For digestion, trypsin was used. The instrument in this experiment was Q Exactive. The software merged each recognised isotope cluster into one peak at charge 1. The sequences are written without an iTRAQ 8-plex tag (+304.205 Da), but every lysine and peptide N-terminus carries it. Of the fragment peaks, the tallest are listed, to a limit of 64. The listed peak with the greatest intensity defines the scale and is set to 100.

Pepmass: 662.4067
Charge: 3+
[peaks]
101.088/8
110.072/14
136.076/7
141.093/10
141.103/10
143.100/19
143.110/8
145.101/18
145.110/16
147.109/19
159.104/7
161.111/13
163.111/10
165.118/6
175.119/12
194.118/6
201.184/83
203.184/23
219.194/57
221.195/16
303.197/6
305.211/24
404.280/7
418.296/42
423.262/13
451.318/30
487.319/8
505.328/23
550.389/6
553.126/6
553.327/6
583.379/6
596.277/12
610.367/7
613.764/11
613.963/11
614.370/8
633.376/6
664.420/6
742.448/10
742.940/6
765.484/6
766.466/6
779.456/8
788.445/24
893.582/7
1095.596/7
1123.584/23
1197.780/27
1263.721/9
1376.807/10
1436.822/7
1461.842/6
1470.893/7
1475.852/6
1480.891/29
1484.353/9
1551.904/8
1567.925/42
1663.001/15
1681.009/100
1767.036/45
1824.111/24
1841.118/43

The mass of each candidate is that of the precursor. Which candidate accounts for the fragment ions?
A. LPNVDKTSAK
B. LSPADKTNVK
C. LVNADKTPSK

B.

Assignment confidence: secure, 99%
Ion assignments:
305.211,whole tag
418.296,b1
451.318,y1
487.319,b2-H2O
505.328,b2
550.389,y2
765.484,y4
788.445,b5
1197.780,y5
1480.891,y8
1567.925,y9